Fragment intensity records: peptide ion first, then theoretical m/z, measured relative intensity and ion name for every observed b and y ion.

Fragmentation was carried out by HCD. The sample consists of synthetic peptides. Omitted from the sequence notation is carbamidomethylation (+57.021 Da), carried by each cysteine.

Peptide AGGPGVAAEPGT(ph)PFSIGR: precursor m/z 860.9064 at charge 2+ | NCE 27
232.140;8.0 y2, 340.162;7.0 b5,
345.224;4.0 y3, 432.257;3.0 y4,
439.230;38.0 b6, 510.267;21.0 b7,
581.304;14.0 b8, 676.378;42.0 y6,
710.347;37.0 b9, 768.366;100.0 y15^2,
796.877;10.0 y16^2, 1011.466;84.0 y9,
1140.509;10.0 y10, 1211.546;26.0 y11,
1282.583;52.0 y12, 1438.673;5.0 y14

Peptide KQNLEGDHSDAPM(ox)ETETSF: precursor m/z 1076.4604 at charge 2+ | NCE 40
166.086;70.9 y1, 253.118;80.0 y2,
257.161;45.5 b2, 371.204;25.5 b3,
484.288;18.2 b4, 505.239;10.9 b9^2,
562.752;100.0 b10^2, 598.271;76.4 b11^2,
613.330;34.5 b5, 646.797;38.2 b12^2,
684.275;10.9 y12^2, 720.315;18.2 b13^2,
785.379;61.9 b7, 922.438;52.8 b8,
957.387;10.9 y8, 1009.470;16.4 b9,
1124.497;76.4 b10, 1195.534;69.1 b11

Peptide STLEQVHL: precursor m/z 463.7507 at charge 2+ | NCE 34
132.102;52.0 y1, 189.087;52.0 b2,
269.161;97.0 y2, 368.229;31.0 y3,
369.711;14.0 y6^2, 496.288;27.0 y4,
625.330;94.0 y5, 738.414;100.0 y6,
795.400;6.0 b7

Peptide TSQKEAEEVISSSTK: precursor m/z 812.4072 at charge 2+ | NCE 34
147.113;30.0 y1, 189.087;13.0 b2,
248.160;35.0 y2, 317.146;9.0 b3,
335.193;33.0 y3, 422.225;42.0 y4,
445.241;8.0 b4, 452.206;5.0 b8^2,
501.741;5.0 b9^2, 509.257;100.0 y5,
574.283;36.0 b5, 622.341;57.0 y6,
645.320;19.0 b6, 654.338;26.0 y12^2,
718.367;4.0 y13^2, 721.409;29.0 y7,
761.883;10.0 y14^2, 774.363;10.0 b7,
850.452;27.0 y8, 903.405;15.0 b8,
979.494;35.0 y9, 1002.474;16.0 b9,
1050.531;69.0 y10, 1115.558;6.0 b10,
1179.574;73.0 y11, 1202.590;2.0 b11,
1307.669;29.0 y12